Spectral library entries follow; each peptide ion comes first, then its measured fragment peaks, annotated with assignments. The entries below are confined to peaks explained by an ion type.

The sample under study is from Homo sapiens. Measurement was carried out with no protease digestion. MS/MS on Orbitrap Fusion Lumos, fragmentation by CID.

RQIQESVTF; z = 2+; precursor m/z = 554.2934
166.086=5.8 [y1]
249.123=3.6 [y2-H2O]
267.134=52.2 [y2]
398.252=4.0 [b3]
412.225=6.3 [b7-H2O^2]
421.231=2.2 [b7^2]
453.234=2.6 [y4]
462.748=11.2 [b8-H2O^2]
471.754=62.8 [b8^2]
526.308=5.4 [b4]
582.277=3.0 [y5]
655.352=8.1 [b5]
710.336=2.3 [y6]
724.372=1.3 [b6-H2O]
742.384=5.4 [b6]
841.453=100.0 [b7]
942.501=19.3 [b8]
Estimated confidence: high

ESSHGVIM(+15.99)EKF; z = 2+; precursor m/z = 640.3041
294.180=22.4 [y2]
423.166=8.5 [b4-H2O]
423.224=15.8 [y3]
441.176=12.9 [b4]
548.758=12.3 [b10-H2O^2]
553.232=9.3 [y4-NH3]
557.764=17.7 [b10^2]
570.254=27.6 [y4]
692.325=11.3 [b7-H2O]
710.350=100.0 [b7]
839.439=18.2 [y7]
857.384=10.1 [b8]
968.410=33.1 [b9-H2O]
986.410=49.5 [b9]
1114.520=51.8 [b10]
Estimated confidence: high

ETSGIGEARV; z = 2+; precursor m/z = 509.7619
274.187=5.3 [y2]
345.224=17.2 [y3]
357.140=8.7 [b4-H2O]
394.715=4.2 [y8^2]
414.209=5.7 [int. GEAR]
451.220=8.5 [b9^2]
470.224=45.0 [b5-H2O]
474.268=6.2 [y4]
488.233=8.9 [b5]
527.245=3.8 [b6-H2O]
531.288=100.0 [y5]
644.379=2.1 [y6]
656.287=4.6 [b7-H2O]
701.394=4.6 [y7]
727.325=2.2 [b8-H2O]
788.426=7.8 [y8]
883.425=5.8 [b9-H2O]
Estimated confidence: high

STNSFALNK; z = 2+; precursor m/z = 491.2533
161.092=10.2 [a2]
189.087=21.1 [b2]
261.155=23.1 [y2]
357.213=2.9 [y3-NH3]
372.150=7.8 [b4-H2O]
374.239=19.3 [y3]
388.208=11.4 [y7-H2O^2]
390.161=7.7 [b4]
397.213=17.0 [y7^2]
445.277=30.2 [y4]
519.219=10.5 [b5-H2O]
537.229=6.3 [b5]
590.256=3.1 [b6-H2O]
592.345=32.4 [y5]
608.267=3.5 [b6]
679.377=40.3 [y6]
703.345=3.2 [b7-H2O]
704.329=6.6 [b7-NH3]
721.355=6.5 [b7]
775.412=10.3 [y7-H2O]
776.400=12.5 [y7-NH3]
793.419=100.0 [y7]
835.397=7.3 [b8]
Estimated confidence: high

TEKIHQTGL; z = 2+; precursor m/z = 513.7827
231.098=14.4 [b2]
398.736=56.8 [y7^2]
400.218=21.9 [y4-H2O]
410.720=16.1 [b7-H2O^2]
418.227=19.2 [y4]
448.236=52.7 [b8^2]
472.277=27.7 [b4]
504.778=25.7 [precursor-H2O^2]
555.285=37.8 [y5]
609.335=100.0 [b5]
668.370=59.4 [y6]
737.393=28.2 [b6]
778.460=23.8 [y7-H2O]
796.468=73.7 [y7]
Estimated confidence: high

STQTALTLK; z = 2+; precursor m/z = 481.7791
189.086=14.5 [b2]
361.244=31.9 [y3]
378.733=100.0 [y7-H2O^2]
387.739=94.7 [y7^2]
545.365=28.5 [y5]
602.310=27.1 [b6]
646.412=98.3 [y6]
774.469=93.9 [y7]
Estimated confidence: high